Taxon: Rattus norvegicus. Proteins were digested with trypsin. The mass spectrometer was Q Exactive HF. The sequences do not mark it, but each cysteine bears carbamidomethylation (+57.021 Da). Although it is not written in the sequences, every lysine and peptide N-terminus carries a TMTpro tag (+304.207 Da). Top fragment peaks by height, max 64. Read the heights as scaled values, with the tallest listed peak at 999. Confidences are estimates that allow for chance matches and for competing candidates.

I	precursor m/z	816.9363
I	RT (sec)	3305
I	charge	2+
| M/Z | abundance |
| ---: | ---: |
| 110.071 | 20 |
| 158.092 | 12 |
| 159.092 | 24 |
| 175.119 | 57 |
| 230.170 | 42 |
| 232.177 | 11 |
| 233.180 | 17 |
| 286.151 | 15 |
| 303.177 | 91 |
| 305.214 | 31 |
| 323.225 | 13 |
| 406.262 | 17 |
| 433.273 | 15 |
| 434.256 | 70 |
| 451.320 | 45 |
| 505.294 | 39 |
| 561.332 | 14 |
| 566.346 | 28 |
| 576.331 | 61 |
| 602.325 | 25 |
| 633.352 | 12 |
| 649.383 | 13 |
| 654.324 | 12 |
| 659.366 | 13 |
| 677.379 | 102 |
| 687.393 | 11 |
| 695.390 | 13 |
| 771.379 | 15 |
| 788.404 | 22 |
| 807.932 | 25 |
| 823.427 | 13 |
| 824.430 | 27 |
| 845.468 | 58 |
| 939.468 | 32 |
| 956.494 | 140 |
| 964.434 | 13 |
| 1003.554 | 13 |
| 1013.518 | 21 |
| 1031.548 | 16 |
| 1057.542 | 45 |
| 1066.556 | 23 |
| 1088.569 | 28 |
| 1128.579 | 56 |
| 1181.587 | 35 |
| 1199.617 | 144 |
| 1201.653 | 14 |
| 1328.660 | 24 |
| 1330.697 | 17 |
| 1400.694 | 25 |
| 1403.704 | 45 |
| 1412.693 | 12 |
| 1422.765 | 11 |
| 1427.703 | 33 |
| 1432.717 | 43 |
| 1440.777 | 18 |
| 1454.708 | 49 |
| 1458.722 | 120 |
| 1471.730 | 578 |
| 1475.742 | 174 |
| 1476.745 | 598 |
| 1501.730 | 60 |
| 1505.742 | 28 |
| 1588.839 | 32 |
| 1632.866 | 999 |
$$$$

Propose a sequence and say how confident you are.
EAATPAWGLEQR
Conf.: 99%

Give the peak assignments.
1632.866: precursor, 1199.617: y11, 956.494: y8, 677.379: b4, 303.177: y2, 434.256: b1, 576.331: b3, 845.468: b6, 175.119: y1, 1128.579: y10, 1057.542: y9, 505.294: b2, 939.468: y8-NH3, 305.214: intact tag, 1088.569: b8, 807.932: precursor-H2O^2, 602.325: y5, 159.092: immonium W, 788.404: y6, 1330.697: b10, 406.262: a1, 1031.548: b7, 771.379: y6-NH3, 286.151: y2-NH3, 1201.653: b9, 659.366: b4-H2O, 1003.554: a7, 649.383: a4, 158.092: y1-NH3, 654.324: PAWGLE internal

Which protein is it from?
Protein CUSTOS (Custos, Q5I034), residues 29 to 40 (other genes whose proteins hold it: 2).

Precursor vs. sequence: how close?
The error is -0.7 ppm relative to the theoretical m/z of 816.9369.

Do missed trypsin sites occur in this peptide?
No missed cleavages.

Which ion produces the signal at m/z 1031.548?
The peak at m/z 1031.548 comes from b7, that is, the first 7 residues (EAATPAW), charge 1+.